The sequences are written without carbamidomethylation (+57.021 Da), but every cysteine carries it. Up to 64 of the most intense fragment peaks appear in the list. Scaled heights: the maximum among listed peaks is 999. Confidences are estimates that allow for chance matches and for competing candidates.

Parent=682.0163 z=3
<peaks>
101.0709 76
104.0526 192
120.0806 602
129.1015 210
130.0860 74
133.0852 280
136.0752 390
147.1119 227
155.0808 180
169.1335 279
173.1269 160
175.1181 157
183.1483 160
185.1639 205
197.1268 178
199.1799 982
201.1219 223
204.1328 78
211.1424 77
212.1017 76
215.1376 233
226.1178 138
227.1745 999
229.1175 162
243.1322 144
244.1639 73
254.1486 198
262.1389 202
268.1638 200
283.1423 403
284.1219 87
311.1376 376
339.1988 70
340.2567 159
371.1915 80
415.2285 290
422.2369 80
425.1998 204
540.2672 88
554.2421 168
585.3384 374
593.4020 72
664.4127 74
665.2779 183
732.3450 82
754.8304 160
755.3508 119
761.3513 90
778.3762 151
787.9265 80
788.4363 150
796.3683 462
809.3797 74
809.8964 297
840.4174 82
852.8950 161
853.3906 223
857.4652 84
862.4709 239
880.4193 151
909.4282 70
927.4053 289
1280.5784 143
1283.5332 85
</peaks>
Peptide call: LILPVGPAGGNQMLEQ[+0.9840]YDK (99%)
Modifications: deamidation on Q16
Molecular formula: C91H146N22O29S
Theoretical neutral mass: 2043.0347 Da
Explained intensity: 56%
Protein: Protein-L-isoaspartate(D-aspartate) O-methyltransferase (PCMT1, P22061)
Species: Homo sapiens
Order not shown by the fragments: P4-V5, P7-A8, G9-Q12, L14-E15
Peak assignments: y1 (147.11), y2 (262.14), y3 (425.20), y4 (554.24), y6 (796.37), y7 (927.41), y11 (1283.53), y14++ (754.83), y16++ (852.90), y17++ (909.43), b2 (227.17), b3 (340.26), b6 (593.40), y1-H2O (129.10), y1-NH3 (130.09), y5-H2O (665.28), a2 (199.18), int(GP) (155.08), int(PV-CO) (169.13), int(LP-CO) (183.15), int(PV) (197.13), int(LP) (211.14), int(LE-CO) (215.14), int(GPA) (226.12), int(LE) (243.13), int(PVG) (254.15), int(PVGPA) (422.24), Imm-Q (101.07), Imm-M (104.05), Imm-Y (136.08), y16++ isotope (853.39)

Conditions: Material from Homo sapiens was analysed. Conditions of this sample: material: colorectal tissue, microdissected cells (FFPE); clinical group: cancer. Digest: trypsin. The experiment used HCD for fragmentation.